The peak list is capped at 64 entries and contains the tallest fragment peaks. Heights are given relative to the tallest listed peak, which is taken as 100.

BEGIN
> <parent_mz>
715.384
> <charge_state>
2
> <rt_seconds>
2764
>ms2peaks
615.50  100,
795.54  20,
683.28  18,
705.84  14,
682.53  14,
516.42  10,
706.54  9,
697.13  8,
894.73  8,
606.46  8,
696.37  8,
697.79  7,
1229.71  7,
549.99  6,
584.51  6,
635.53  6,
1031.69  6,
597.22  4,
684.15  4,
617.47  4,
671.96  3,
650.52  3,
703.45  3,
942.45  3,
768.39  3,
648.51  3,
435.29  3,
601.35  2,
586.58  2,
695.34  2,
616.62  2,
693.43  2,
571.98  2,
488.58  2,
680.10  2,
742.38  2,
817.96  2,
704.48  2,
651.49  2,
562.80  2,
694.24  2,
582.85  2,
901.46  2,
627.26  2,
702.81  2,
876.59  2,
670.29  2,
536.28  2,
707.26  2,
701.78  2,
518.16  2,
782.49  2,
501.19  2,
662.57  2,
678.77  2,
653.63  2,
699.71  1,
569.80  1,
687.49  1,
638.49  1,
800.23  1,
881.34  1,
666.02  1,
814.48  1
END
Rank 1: SLPTHVFC[Carbamidomethyl]SILR - 99%
PTMs: carbamidomethylation on C8
Elemental formula: C64H104N18O17S
Cleavages seen: 7 of 11
Neutral mass: 1428.753 Da
Residues the ladder does not order: P3-T4, S9-R12
Marked peaks:
615.50  y10++
795.54  y6
516.42  y8++
706.54  p-H2O++
894.73  y7
1229.71  y10
635.53  b6
1031.69  y8
617.47  b6-H2O
671.96  y11++
942.45  b8
648.51  y5
488.58  y4

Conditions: The sample under study is from Trypanosoma brucei. Conditions of this sample: material: bloodstream-form cells, affinity-purified protein complexes; extract: tandem affinity purification eluate. Proteolytic enzyme: trypsin. Fragmentation was carried out by CID, with LTQ Orbitrap as the instrument. Fragment tolerance: 0.5 m/z.